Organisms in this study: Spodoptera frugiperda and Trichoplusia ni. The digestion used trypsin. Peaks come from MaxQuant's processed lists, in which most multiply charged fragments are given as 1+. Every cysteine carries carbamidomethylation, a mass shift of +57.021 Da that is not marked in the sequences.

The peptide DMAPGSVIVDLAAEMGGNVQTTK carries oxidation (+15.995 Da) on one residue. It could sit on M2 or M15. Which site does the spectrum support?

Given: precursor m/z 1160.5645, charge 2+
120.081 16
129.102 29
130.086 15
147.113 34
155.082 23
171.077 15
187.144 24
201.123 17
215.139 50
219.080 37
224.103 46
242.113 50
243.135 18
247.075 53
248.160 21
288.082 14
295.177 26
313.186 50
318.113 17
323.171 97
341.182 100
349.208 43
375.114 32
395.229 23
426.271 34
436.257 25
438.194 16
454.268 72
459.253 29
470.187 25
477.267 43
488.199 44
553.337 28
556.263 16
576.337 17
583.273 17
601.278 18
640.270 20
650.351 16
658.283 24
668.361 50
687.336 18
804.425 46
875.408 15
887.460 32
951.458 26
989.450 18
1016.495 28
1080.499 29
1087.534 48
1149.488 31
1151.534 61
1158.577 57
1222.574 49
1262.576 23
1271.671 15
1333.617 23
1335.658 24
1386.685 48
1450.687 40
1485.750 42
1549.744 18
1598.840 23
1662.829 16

M15 is the site: DMAPGSVIVDLAAEM[Oxidation]GGNVQTTK. Evidence: b2 at 247.075, y12 at 1222.574 and y14 at 1450.687. Fits M15. Does not fit M2.

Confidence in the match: 0.99
Assignments: 341.182 -> int PGSV; 454.268 -> int PGSVI; 1151.534 -> y11; 1158.577 -> y12-CH4SO; 247.075 -> b2; 242.113 -> int PGS; 1222.574 -> y12; 1087.534 -> y11-CH4SO; 1386.685 -> y14-CH4SO; 804.425 -> y8; 224.103 -> int PGS-H2O; 477.267 -> y4; 349.208 -> y3; 1485.750 -> y15-CH4SO; 1450.687 -> y14; 219.080 -> a2; 147.113 -> y1; 887.460 -> y9-CH4SO; 459.253 -> y4-H2O; 1080.499 -> y10; 129.102 -> y1-H2O; 553.337 -> int PGSVIV; 1016.495 -> y10-CH4SO; 951.458 -> y9; 1335.658 -> y13; 658.283 -> b7; 1598.840 -> y16-CH4SO; 248.160 -> y2; 640.270 -> b7-H2O; 1549.744 -> y15; 576.337 -> y5; 318.113 -> b3; 1662.829 -> y16; 130.086 -> y1-NH3